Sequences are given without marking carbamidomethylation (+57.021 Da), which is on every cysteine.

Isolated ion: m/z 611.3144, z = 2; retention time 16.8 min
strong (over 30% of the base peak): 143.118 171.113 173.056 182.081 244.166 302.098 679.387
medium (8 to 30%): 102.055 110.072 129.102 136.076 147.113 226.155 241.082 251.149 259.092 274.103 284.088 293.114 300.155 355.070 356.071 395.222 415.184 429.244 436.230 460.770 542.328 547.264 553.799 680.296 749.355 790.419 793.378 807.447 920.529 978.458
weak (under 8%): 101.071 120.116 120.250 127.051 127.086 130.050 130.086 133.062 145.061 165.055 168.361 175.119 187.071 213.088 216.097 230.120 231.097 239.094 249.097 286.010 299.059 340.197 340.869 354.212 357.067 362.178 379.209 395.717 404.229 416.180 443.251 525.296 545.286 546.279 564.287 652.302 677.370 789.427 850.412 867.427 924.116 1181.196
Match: DGEIQHLGQPK (0.99)
Molecular formula: C52H84N16O18
Backbone bonds with an ion: 10 of 10
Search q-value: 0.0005
Neutral mass: 1220.614 Da
Identified fragments: 147.11 is y1, 244.17 is y2, 429.24 is y4, 542.33 is y5, 679.39 is y6, 340.20 is y6 2+, 807.45 is y7, 404.23 is y7 2+, 920.53 is y8, 460.77 is y8 2+, 525.30 is y9 2+, 553.80 is y10 2+, 173.06 is b2, 302.10 is b3, 415.18 is b4, 680.30 is b6, 793.38 is b7, 850.41 is b8, 978.46 is b9, 129.10 is y1-H2O, 130.09 is y1-NH3, 226.16 is y2-H2O, 354.21 is y3-H2O, 790.42 is y7-NH3, 395.72 is y7-NH3 2+, 545.29 is y10-NH3 2+, 284.09 is b3-H2O, 145.06 is a2, 274.10 is a3, 652.30 is a6, 143.12 is internal-LG-CO, 171.11 is internal-LG, 187.07 is internal-GE, 251.15 is internal-HL, 300.16 is internal-GEI, 379.21 is internal-IQH, 436.23 is internal-QHLG, 101.07 is imm(Q), 102.06 is imm(E), 110.07 is imm(H)

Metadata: Proteolysis was carried out with trypsin. Fragmentation: HCD; instrument: Q Exactive HF.